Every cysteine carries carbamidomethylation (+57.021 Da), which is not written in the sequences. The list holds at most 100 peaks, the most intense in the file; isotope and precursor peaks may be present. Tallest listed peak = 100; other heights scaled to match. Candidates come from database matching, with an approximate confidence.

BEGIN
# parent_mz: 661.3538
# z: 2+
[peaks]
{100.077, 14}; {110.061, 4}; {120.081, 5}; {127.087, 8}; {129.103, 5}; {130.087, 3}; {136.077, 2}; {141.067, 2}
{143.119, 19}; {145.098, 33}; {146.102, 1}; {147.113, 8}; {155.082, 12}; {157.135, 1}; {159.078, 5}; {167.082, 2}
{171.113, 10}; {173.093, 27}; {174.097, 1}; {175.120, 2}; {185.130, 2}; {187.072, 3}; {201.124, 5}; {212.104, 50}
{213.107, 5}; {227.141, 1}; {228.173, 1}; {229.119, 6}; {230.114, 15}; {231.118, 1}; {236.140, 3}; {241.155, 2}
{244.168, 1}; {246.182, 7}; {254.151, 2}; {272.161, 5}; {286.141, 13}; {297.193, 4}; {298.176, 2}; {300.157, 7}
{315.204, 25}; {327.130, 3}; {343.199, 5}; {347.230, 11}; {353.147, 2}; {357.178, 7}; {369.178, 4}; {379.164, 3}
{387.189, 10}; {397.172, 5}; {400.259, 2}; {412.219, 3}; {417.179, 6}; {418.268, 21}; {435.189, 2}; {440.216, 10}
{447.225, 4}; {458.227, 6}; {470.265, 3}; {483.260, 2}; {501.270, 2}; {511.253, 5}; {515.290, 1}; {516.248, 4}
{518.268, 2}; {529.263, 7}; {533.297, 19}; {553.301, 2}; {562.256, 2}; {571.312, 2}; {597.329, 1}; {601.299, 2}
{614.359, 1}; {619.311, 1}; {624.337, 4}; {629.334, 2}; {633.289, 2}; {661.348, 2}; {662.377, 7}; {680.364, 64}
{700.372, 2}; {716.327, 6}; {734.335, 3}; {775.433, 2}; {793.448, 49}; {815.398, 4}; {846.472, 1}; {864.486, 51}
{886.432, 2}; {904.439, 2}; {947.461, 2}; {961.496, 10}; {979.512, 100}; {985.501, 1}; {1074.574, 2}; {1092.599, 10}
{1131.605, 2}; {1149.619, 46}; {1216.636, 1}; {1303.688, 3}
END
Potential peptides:
1) ATGLDALFDATVK | near certain
Modified residues: none; Precursor mass error: +0.4 ppm; Backbone bonds with an ion: 11 of 12; Source protein: Phosphopentomutase (deoB, A0AAW6S8W1)
Labelled peaks: 120.081 (immonium F); 129.103 (y1-H2O); 130.087 (y1-NH3); 141.067 (int(TG-H2O)); 143.119 (int(GL-CO)); 145.098 (a2); 146.102 (a2 isotope); 147.113 (y1); 155.082 (b2-H2O); 157.135 (int(AL-CO)); 159.078 (int(TG)); 171.113 (int(GL)); 173.093 (b2); 174.097 (b2 isotope); 185.130 (int(AL)); 187.072 (int(DA)); 201.124 (int(TV)); 212.104 (b3-H2O); 213.107 (b3-H2O isotope); 228.173 (y2-H2O); 229.119 (int(LD)); 230.114 (b3); 231.118 (b3 isotope); 246.182 (y2); 254.151 (int(TGL-H2O)); 272.161 (int(TGL)); 286.141 (int(GLD)); 300.157 (int(LDA)); 315.204 (a4); 343.199 (b4); 347.230 (y3); 357.178 (int(GLDA)); 387.189 (int(TGLD)); 400.259 (y4-H2O); 418.268 (y4); 435.189 (int(FDAT)); 440.216 (b5-H2O); 447.225 (int(DALF)); 458.227 (b5); 501.270 (a6); 511.253 (b6-H2O); 515.290 (y5-H2O); 529.263 (b6); 533.297 (y5); 624.337 (b7-H2O); 680.364 (y6); 775.433 (y7-H2O); 793.448 (y7); 846.472 (y8-H2O); 864.486 (y8); 886.432 (b9-H2O); 904.439 (b9); 961.496 (y9-H2O); 979.512 (y9); 1092.599 (y10); 1131.605 (y11-H2O); 1149.619 (y11)

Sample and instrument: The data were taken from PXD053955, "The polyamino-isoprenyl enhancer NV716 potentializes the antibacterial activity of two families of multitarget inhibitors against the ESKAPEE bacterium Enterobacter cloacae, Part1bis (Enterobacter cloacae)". Organism of origin: Enterobacter cloacae. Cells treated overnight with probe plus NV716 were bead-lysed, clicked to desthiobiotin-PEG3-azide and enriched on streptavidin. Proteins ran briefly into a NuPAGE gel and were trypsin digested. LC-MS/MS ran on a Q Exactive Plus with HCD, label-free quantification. Recorded for this sample: strain: ATCC 23355; material: cell lysate; extract: streptavidin enrichment of click-labelled proteins. The digesting enzyme was trypsin. Data were collected on Q Exactive Plus. Fragment m/z values are singly charged equivalents where a charge could be assigned, and as recorded otherwise.